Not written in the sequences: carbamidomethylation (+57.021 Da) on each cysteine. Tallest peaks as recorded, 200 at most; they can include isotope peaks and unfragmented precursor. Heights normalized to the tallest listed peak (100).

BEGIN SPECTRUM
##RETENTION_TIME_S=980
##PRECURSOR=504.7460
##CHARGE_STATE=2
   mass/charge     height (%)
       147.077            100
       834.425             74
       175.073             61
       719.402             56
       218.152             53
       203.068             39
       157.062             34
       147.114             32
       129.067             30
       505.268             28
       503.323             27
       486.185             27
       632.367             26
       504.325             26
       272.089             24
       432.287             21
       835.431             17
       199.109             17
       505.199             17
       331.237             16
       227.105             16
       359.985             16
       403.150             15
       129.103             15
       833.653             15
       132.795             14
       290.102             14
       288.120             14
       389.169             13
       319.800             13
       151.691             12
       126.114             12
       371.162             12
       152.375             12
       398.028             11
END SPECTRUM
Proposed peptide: SSDSEATIAK
Reliability: firm
Chemical formula: C40H69N11O19
Precursor error: +0.3 ppm
Backbone bonds with an ion: 7 of 9
Measured neutral mass: 1007.477 Da
Peak identities:
m/z 147.114: y_1
m/z 218.152: y_2
m/z 331.237: y_3
m/z 432.287: y_4
m/z 632.367: y_6
m/z 719.402: y_7
m/z 834.425: y_8
m/z 175.073: b_2
m/z 290.102: b_3
m/z 129.103: y_1-H2O
m/z 157.062: b_2-H2O
m/z 272.089: b_3-H2O
m/z 147.077: a_2
m/z 203.068: int SD
m/z 288.120: int SEA
m/z 389.169: int SEAT
m/z 403.150: int DSEA
m/z 835.431: y_8 13C

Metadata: The sample was sourced from Trichoplusia ni. Sample conditions: strain: High Five cells; material: purified recombinant human UBR4/KCMF1/CALM1 complex with copurified insect proteins; extract: HisTrap affinity and size-exclusion purification. Proteolysis: trypsin. Peptides were fragmented with HCD and the spectra were recorded on Orbitrap Exploris 480.